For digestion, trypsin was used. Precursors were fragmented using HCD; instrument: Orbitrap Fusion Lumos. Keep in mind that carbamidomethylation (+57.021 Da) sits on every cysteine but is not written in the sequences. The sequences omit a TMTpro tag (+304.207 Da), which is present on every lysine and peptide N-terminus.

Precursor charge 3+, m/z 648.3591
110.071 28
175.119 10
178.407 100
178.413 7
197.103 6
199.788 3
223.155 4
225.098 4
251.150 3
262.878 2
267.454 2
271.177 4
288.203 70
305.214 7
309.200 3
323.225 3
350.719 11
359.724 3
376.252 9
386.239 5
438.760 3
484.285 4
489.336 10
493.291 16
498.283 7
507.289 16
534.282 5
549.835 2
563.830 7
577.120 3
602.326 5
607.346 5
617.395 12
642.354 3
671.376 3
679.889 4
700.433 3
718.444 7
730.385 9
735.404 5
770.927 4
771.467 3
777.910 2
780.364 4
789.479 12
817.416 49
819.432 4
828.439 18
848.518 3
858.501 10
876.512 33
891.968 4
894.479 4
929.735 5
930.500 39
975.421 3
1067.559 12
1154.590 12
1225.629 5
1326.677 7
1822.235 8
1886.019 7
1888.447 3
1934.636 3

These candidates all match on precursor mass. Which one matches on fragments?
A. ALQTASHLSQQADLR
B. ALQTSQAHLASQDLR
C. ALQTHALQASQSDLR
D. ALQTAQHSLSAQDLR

A
Looking at matched b and y ions, we get 24 for A, 10 for B, 10 for C and 14 for D.

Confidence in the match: 0.99
Peak labels: 110.071 H immonium, 175.119 y1, 197.103 internal SH-CO, 223.155 internal HL-CO, 225.098 internal SH, 251.150 internal HL, 271.177 y2-NH3, 288.203 y2, 305.214 tag ion, 376.252 b1, 489.336 b2, 498.283 b7-H2O++, 507.289 b7++, 534.282 y9++, 563.830 b8++, 602.326 y5, 607.346 b9++, 617.395 b3, 642.354 parent-H2O+++, 671.376 b10++, 700.433 b4-H2O, 718.444 b4, 730.385 y6, 735.404 b11++, 770.927 b12++, 771.467 b5-H2O, 789.479 b5, 817.416 y7, 819.432 b13-H2O++, 828.439 b13++, 848.518 a6, 858.501 b6-H2O, 876.512 b6, 930.500 y8, 1067.559 y9, 1154.590 y10, 1225.629 y11, 1326.677 y12